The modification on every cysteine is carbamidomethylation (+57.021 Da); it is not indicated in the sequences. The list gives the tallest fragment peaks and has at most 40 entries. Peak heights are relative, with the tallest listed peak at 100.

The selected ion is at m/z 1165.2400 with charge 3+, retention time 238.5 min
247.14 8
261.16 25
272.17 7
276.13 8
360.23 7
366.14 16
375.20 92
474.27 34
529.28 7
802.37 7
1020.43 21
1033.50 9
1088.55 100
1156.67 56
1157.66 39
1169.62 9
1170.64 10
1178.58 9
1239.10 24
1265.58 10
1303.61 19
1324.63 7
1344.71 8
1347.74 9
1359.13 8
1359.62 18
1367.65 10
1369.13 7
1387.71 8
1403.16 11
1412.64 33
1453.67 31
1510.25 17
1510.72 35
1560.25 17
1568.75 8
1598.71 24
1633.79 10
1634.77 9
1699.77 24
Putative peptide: VQFVITAQEWDPSFEEALMDNPSLAFVRPR selected as M+1
Confidence: 0.65
Other candidates: VQFVITAQ[Deamidated]EWDPSFEEALMDNPSLAFVRPR [0.25]
The 1 Da shift has two readings: isotope or deamidation.
Organism: Homo sapiens; Neutral mass: 3492.698 Da (M+1 peak)
What each peak is (top candidate): y19++ (1088.55), b3+ (375.20), y10+ (1156.67), b4+ (474.27), y25++ (1453.67), y21++ (1239.10), y22++ (1303.61), y23-NH3++ iso1 (1359.62), y26++ (1510.25), y24++ (1403.16), y23++ (1367.65), FV internal (247.14), y23-NH3++ (1359.13), y2+ (272.17)

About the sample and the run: In terms of species, the sample is from Homo sapiens. The sample: strain: OVISE; material: cultured cells; genotype: ARID1A mutant with tet-inducible wild-type ARID1A; treatment: vehicle (DMSO); time: 96 h; medium: RPMI 1640 with 10% fetal calf serum. Proteins were digested with trypsin. Fragmentation type: HCD.